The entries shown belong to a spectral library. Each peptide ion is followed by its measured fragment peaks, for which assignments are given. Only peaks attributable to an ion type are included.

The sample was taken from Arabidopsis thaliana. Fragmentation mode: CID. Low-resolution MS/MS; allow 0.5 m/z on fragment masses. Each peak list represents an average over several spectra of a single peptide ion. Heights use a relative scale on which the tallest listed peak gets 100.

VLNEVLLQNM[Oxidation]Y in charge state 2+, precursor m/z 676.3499
443.28 61.52 (y3+)
456.43 12.98 (b4+)
553.33 23.19 (y4-H2O+)
555.43 60.21 (b5+)
571.32 91.16 (y4+)
572.27 13.28 (y4+ isotope)
617.96 3.60 (y10-H2O++)
650.60 11.65 (b6-H2O+)
684.42 100.00 (y5+)
685.45 19.92 (y5+ isotope)
764.60 54.30 (b7-NH3+)
781.63 83.40 (b7+)
797.50 84.23 (y6+)
896.63 15.00 (y7+)
909.73 67.58 (b8+)
910.78 17.90 (b8+ isotope)
1170.64 8.18 (b10+)
Estimated probability: 99%